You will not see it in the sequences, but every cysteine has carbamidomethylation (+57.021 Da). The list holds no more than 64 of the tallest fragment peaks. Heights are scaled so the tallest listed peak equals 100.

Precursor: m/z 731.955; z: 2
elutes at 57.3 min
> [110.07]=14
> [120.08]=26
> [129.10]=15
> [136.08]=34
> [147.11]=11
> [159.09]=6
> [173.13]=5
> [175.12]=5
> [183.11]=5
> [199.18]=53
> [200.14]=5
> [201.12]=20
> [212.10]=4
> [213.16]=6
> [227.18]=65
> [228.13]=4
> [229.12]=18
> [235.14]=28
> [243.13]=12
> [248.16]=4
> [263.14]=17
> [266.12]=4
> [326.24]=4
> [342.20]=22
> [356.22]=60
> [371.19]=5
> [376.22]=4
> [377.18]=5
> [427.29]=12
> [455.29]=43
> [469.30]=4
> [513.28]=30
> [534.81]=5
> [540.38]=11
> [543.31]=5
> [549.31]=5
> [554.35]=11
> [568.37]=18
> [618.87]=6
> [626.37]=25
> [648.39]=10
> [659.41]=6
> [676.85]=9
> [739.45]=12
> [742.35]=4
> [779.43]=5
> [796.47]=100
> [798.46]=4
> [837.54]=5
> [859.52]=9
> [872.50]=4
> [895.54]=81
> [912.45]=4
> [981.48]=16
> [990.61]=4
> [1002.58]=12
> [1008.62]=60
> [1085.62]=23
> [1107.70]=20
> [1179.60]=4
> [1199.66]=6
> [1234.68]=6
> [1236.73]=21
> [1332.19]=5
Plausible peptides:
- LLEVLVGIIHQTK | 99%
Chemical formula: C68H119N17O18
Calculated mass: 1461.8919 Da
Matched intensity: 72%
Protein match: Protein inturned (INTU, Q9ULD6)
Position in protein: 181-193
Neutral mass: 1461.895 Da
Residues the ladder does not order: none
Labelled peaks: y1+ = 147.11, y2+ = 248.16, y3+ = 376.22, y4+ = 513.28, y5+ = 626.37, y6+ = 739.45, y7+ = 796.47, y8+ = 895.54, y9+ = 1008.62, y10+ = 1107.70, y10++ = 554.35, y11+ = 1236.73, y11++ = 618.87, b2+ = 227.18, b3+ = 356.22, b4+ = 455.29, b5+ = 568.37, b8+ = 837.54, y1-H2O+ = 129.10, y9-H2O+ = 990.61, a2+ = 199.18, a4+ = 427.29, a5+ = 540.38, int. EV-CO = 201.12, int. VL = 213.16, int. EV = 229.12, int. LE = 243.13, int. HQ = 266.12, int. LEV = 342.20, imm(H) = 110.07

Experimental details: The sample analysed here came from Homo sapiens. The protease here was trypsin. Ion dissociation was performed by HCD.